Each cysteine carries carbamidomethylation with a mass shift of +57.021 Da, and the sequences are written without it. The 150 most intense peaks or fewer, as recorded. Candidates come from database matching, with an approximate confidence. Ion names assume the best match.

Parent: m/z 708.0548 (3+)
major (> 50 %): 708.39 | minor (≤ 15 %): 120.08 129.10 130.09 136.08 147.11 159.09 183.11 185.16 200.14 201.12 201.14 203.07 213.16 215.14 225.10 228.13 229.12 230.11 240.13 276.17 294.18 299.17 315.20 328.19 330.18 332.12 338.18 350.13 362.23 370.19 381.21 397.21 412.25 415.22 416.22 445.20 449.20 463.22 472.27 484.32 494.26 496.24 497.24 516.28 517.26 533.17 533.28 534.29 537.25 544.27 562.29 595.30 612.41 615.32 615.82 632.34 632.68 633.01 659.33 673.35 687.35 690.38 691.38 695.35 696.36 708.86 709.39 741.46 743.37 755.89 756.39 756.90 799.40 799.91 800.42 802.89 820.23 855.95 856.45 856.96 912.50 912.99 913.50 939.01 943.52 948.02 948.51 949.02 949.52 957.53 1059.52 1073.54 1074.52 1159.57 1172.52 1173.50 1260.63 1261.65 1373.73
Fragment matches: 484.32 y4, 612.41 y5, 741.46 y6, 943.52 y8, 472.27 y8^2, 1159.57 y10, 1260.63 y11, 1373.73 y12, 687.35 y12^2, 755.89 y13^2, 799.40 y14^2, 855.95 y15^2, 912.50 y16^2, 948.02 y17^2, 632.34 y17^3, 228.13 b2, 299.17 b3, 412.25 b4, 362.23 y6-18^2, 939.01 y17-18^2, 200.14 a2, 338.18 int(ISH), 201.14 a2 isotope, 632.68 y17^3 isotope, 633.01 y17^3 2nd isotope, 756.39 y13^2 isotope, 799.91 y14^2 isotope, 856.45 y15^2 isotope, 856.96 y15^2 2nd isotope, 948.51 y17^2 isotope, 949.02 y17^2 2nd isotope, 949.52 y17^2 3rd isotope
Candidate: NLALISHITTDSDEKPVLR - very high
Modified residues: none | Chemical formula: C92H156N26O31 | Mass error: -0.2 ppm | Matched intensity: 14% | Cleavages seen: 12 of 18 | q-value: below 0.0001 | Species: Caenorhabditis elegans | Neutral mass: 2121.143 Da | Residues whose order the peaks leave open: N1-L2, T10-D11, S12-D13, P16-R19

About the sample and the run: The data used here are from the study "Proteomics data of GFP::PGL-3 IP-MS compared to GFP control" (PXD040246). The sample comes from Caenorhabditis elegans. Conditions of this sample: material: embryos; treatment: heat stress (26 °C); extract: GFP-Trap immunoprecipitation. Proteins were digested with trypsin. Fragmentation: HCD; instrument: Orbitrap Exploris 480.